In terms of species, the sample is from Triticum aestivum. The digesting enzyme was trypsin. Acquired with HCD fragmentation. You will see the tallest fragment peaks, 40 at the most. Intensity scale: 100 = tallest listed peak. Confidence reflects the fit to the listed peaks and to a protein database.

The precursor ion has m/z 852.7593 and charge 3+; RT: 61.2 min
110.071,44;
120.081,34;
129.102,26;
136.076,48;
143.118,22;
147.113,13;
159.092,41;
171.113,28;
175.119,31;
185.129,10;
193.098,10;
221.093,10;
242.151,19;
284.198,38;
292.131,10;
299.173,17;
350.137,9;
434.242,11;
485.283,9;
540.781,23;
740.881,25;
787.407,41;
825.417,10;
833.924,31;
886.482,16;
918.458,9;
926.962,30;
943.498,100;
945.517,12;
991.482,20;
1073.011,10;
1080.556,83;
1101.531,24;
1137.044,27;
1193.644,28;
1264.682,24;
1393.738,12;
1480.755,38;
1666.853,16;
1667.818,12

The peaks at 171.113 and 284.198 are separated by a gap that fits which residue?
Gap 113.085: leucine or isoleucine (L/I), residue mass 113.084.

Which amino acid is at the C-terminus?
Residue: arginine (R).

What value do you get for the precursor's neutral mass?
Subtract 1.00728 from the m/z and multiply the result by 3: 2555.256 Da.

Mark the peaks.
175.119 (y1 +R) | 485.283 (y5) | 787.407 (y8 +SNT) | 886.482 (y9 +V) | 943.498 (y10 +G) | 1080.556 (y11 +H) | 540.781 (y11²⁺) | 1193.644 (y12 +L) | 1264.682 (y13 +A) | 1480.755 (y15 +SE) | 740.881 (y15²⁺) | 833.924 (y16²⁺ +W) | 926.962 (y17²⁺ +W) | 991.482 (y18²⁺ +E) | 1073.011 (y19²⁺ +Y) | 1101.531 (y20²⁺ +G) | 1137.044 (y21²⁺ +A) | 171.113 (b2 +LG) | 284.198 (b3 +I) | 825.417 (y16-NH3²⁺) | 143.118 (a2) | 185.129 (internal-IA) | 193.098 (internal-GY-CO) | 221.093 (internal-GY) | 242.151 (internal-GIA) | 292.131 (internal-AGY) | 299.173 (internal-GIAG) | 350.137 (internal-GYE) | 110.071 (Imm-H) | 136.076 (Imm-Y) | 159.092 (Imm-W)

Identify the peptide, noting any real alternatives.
LGIAGYEWWSEALHGVSNTGPGVR
Chance of being right: 99%